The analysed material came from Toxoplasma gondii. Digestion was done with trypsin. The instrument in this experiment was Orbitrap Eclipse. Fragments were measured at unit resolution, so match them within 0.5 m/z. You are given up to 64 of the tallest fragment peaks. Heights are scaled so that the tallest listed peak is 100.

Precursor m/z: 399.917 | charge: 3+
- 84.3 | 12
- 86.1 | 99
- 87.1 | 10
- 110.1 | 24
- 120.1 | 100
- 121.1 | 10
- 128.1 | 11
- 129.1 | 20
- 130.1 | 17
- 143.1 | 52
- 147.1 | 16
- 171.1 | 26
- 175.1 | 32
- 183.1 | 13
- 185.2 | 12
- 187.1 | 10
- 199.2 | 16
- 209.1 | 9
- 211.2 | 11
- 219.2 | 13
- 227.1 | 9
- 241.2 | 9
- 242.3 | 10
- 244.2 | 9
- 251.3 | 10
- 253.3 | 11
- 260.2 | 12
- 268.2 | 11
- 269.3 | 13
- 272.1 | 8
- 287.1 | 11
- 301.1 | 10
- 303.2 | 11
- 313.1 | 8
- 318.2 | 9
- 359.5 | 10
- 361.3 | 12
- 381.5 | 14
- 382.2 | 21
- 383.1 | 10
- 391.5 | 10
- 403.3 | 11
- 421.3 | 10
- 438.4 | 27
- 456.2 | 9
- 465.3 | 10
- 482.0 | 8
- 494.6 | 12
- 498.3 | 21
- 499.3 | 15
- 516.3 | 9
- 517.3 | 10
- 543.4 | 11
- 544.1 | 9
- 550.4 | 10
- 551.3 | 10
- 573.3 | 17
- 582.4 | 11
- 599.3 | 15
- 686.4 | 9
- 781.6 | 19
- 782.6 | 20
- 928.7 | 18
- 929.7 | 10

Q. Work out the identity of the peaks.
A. 147.1 -> y1 +K, 260.2 -> y2 +L, 361.3 -> y3 +T, 498.3 -> y4 +H, 781.6 -> y7 +GLI, 391.5 -> y7^2+, 928.7 -> y8 +F, 465.3 -> y8^2+, 171.1 -> b2 +VA, 143.1 -> a2, 86.1 -> imm(L/I), 110.1 -> imm(H), 120.1 -> imm(F), 929.7 -> y8 13C

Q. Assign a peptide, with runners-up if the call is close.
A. {"VAVFGLIHTLK": "firm, 99%"}

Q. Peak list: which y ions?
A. y1, y2, y3, y4, y7 and y8.

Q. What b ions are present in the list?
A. b2.

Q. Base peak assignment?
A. Peak at m/z 120.1, assigned imm(F): the immonium ion of phenylalanine.